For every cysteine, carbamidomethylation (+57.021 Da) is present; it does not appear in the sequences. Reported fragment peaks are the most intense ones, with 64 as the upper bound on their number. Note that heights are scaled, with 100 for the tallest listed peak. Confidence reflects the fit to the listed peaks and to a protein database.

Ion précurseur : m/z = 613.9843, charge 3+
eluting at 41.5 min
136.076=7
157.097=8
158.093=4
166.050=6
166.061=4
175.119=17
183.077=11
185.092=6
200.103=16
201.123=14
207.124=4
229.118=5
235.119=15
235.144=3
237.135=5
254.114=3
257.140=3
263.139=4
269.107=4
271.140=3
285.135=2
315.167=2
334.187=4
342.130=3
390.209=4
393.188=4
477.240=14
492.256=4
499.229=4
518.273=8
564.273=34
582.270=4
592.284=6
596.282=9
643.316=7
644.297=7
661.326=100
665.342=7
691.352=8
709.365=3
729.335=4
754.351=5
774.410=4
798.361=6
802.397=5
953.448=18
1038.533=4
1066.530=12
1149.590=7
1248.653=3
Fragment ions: y1+ = 175.119, y3+ = 390.209, y4+ = 477.240, y5+ = 564.273, y6+ = 661.326, y7+ = 774.410, y10+ = 1149.590, y11+ = 1248.653, b2+ = 200.103, b3+ = 271.140, b6+ = 592.284, b7+ = 691.352, b9+ = 953.448, b10+ = 1066.530, y1-NH3+ = 158.093, y6-H2O+ = 643.316, y6-NH3+ = 644.297, b2-NH3+ = 183.077, b3-NH3+ = 254.114, a10+ = 1038.533, internal SP-CO = 157.097, internal SP = 185.092, internal DL-CO = 201.123, internal PH-CO = 207.124, internal DL = 229.118, internal PH = 235.119, internal HV = 237.135, internal PHV = 334.187, internal ASPH = 393.188, internal HVFD = 499.229, internal PHVFD = 596.282, internal PHVFDL = 709.365
Best hit: AQASPHVFDLLPSSSQR
Chance of being right: 0.99
Other contenders: none in contention
Modifications: none | Monoisotopic mass: 1838.9275 Da | Mass error: +1.9 ppm | Share of listed intensity explained: 82% | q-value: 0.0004 | Protein: Thrombospondin-4 (THBS4, F7E0P3) | Precursor neutral mass: 1838.931 Da | Residues the ladder does not order: A1-Q2, S4-H6, F8-D9, S15-Q16

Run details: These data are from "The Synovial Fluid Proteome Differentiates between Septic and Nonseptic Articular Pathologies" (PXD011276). The biological source of the sample is Equus caballus. Sample conditions: material: synovial fluid; health: osteochondrosis; extract: ProteoMiner low-abundance protein enrichment, on-bead tryptic digest. The enzyme used for digestion was trypsin. Instrument used: Q Exactive.